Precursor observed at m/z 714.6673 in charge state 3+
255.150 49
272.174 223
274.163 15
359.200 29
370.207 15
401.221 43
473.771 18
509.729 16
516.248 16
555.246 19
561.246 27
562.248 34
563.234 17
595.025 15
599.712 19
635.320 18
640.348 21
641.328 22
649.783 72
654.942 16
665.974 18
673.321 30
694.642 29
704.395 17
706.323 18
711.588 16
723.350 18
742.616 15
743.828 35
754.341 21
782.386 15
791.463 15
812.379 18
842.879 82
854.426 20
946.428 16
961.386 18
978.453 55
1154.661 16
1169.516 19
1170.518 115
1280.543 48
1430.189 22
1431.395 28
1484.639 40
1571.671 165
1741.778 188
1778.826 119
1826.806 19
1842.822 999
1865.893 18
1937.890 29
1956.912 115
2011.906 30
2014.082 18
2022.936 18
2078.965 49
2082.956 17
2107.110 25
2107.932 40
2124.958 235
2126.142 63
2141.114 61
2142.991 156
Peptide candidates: {"WITGLSWEPLHM(ox)NPEC(cam)R": "99%"}
Modified residues: oxidation on M12 and carbamidomethylation on C16 | Molecular formula: C95H140N26O27S2 | Calculated mass: 2140.9823 Da | Error: -1.0 ppm | Intensity explained: 56% | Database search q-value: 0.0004 | Protein: Notchless protein homolog 1 (Nle1, Q8VEJ4) | Measured neutral mass: 2140.980 Da
Peak assignments: a2 at 272.174, b3 at 401.221, LSWE internal at 516.248, y4 at 561.246, b6-H2O at 640.348, y10^2+ at 649.783, y13^2+ at 842.879, y16^2+ at 978.453, y9 at 1169.516, y10-H2O at 1280.543, y11 at 1484.639, y12 at 1571.671, y14 at 1741.778, y15-CH4SO at 1778.826, y15 at 1842.822, y16-H2O at 1937.890

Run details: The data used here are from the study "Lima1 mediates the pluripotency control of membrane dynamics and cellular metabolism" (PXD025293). The specimen is from Mus musculus. Recorded for this sample: treatment: proximity-dependent biotinylation of Lima1 interactors; extract: anti-biotin antibody enrichment of biotinylated peptides. Peptides were produced with trypsin as the protease. The peptides were measured on timsTOF Pro. Fragments with a clear isotope pattern were recalculated as singly charged ions.